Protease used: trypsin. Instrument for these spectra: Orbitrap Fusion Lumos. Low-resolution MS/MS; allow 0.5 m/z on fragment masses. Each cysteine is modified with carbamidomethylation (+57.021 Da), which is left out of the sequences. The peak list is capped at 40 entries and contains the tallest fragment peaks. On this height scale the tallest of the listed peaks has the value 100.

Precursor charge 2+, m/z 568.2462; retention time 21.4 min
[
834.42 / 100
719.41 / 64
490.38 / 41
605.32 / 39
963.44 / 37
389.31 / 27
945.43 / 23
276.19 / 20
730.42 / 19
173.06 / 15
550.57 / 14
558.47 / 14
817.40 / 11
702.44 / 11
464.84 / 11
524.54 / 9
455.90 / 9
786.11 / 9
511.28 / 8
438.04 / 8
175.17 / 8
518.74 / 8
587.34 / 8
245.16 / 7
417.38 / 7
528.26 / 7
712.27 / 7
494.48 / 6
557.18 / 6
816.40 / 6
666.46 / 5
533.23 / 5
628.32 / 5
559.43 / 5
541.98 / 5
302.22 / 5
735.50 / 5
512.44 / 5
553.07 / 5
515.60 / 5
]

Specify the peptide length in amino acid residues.
The peptide is 10 residues long.

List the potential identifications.
* GDEDNDTLTR (0.99)

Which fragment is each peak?
- 173.06: b2
- 175.17: y1
- 276.19: y2
- 302.22: b3
- 389.31: y3
- 490.38: y4
- 587.34: y5-H2O
- 605.32: y5
- 628.32: b6-H2O
- 702.44: y6-NH3
- 719.41: y6
- 816.40: y7-H2O
- 817.40: y7-NH3
- 834.42: y7
- 945.43: y8-H2O
- 963.44: y8